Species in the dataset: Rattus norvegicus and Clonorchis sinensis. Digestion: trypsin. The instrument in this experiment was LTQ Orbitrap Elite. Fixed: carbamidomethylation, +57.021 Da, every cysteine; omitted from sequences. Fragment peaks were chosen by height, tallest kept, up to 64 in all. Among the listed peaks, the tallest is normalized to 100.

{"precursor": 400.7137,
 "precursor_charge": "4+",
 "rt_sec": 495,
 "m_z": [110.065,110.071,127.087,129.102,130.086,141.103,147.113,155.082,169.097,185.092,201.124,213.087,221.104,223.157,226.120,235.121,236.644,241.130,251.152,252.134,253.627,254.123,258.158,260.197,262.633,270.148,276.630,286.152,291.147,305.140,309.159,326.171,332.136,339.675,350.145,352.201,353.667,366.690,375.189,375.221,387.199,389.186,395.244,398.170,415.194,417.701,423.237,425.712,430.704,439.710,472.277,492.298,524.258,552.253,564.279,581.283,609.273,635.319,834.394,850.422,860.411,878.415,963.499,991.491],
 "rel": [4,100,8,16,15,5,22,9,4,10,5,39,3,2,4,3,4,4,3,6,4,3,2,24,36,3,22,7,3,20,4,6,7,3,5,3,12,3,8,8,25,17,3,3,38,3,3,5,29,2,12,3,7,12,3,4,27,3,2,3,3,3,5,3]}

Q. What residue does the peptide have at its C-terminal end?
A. Lysine (K).

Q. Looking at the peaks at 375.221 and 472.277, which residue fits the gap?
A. Subtraction gives 97.056, which matches the residue mass of proline (P) (97.053).

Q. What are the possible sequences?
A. REEHGPATLHPDIK (0.99)

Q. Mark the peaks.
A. 110.07 is H immonium | 127.09 is int. GP-28 | 129.10 is y1-18 | 130.09 is y1-17 | 141.10 is int. PA-28 | 147.11 is y1 | 155.08 is int. GP | 169.10 is int. PA | 185.09 is int. PD-28 | 213.09 is int. PD | 223.16 is int. LH-28 | 226.12 is int. GPA | 235.12 is int. HP | 236.64 is y4^2 | 251.15 is int. LH | 258.16 is a2 | 260.20 is y2 | 276.63 is b4^2 | 286.15 is b2 | 305.14 is b5^2 | 326.17 is int. PDI | 350.15 is int. HPD | 352.20 is int. TLH | 353.67 is b6^2 | 375.22 is y3 | 387.20 is a3 | 389.19 is b7^2 | 398.17 is b3-17 | 415.19 is b3 | 423.24 is int. ATLH | 430.70 is b8-18^2 | 439.71 is b8^2 | 472.28 is y4 | 524.26 is a4 | 552.25 is b4 | 581.28 is a5 | 609.27 is b5 | 850.42 is a8 | 878.42 is b8 | 963.50 is a9 | 991.49 is b9

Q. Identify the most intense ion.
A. For m/z 110.071, the assignment is H immonium: the immonium ion of histidine.

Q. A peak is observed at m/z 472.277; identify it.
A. Identity of m/z 472.277: y4 - the last 4 residues (PDIK), charge 1+.